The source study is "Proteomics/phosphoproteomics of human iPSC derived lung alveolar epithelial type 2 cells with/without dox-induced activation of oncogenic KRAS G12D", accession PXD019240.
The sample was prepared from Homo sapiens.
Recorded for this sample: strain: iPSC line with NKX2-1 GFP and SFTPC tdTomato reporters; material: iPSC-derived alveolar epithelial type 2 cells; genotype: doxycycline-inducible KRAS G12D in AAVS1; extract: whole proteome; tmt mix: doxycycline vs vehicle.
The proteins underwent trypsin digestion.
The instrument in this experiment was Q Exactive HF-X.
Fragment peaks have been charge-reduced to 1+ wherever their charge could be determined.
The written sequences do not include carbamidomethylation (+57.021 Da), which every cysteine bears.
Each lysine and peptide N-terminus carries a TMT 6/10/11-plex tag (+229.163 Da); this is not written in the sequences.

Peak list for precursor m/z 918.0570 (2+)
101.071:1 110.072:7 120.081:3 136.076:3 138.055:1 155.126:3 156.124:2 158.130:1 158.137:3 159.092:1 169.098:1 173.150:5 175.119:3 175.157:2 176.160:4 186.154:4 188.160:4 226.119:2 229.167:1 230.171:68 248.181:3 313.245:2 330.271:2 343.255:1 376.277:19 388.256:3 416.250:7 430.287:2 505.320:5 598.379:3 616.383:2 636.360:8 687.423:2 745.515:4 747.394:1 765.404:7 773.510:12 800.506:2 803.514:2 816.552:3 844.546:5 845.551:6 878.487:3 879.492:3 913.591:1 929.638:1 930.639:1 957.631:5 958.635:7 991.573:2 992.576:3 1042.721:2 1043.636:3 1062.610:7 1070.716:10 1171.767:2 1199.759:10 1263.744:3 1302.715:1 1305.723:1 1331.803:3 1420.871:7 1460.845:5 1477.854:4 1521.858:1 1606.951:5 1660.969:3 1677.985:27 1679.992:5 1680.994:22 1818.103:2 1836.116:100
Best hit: WKALIEMEK, secure, 99%
Modified residues: only the fixed ones
Elemental formula: C77[13C]12H146N15[15N]3O20S
Mass error: -0.0 ppm
Intensity explained: 40%
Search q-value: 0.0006
Source protein: Non-POU domain-containing octamer-binding protein (NONO, Q15233)
Residues: 271-279
Organism: Homo sapiens
Neutral mass: 1834.099 Da
Fragment ions: imm W at 159.092; tag ion at 230.171; y1 at 376.277; a1 at 388.256; b1 at 416.250; y2 at 505.320; y3 at 636.360; a2 at 745.515; y4-H2O at 747.394; y4 at 765.404; b2 at 773.510; a3 at 816.552; b3 at 844.546; y5 at 878.487; y5 13C at 879.492; a4 at 929.638; b4 at 957.631; y6 at 991.573; a5 at 1042.721; y7 at 1062.610; b5 at 1070.716; a6 at 1171.767; b6 at 1199.759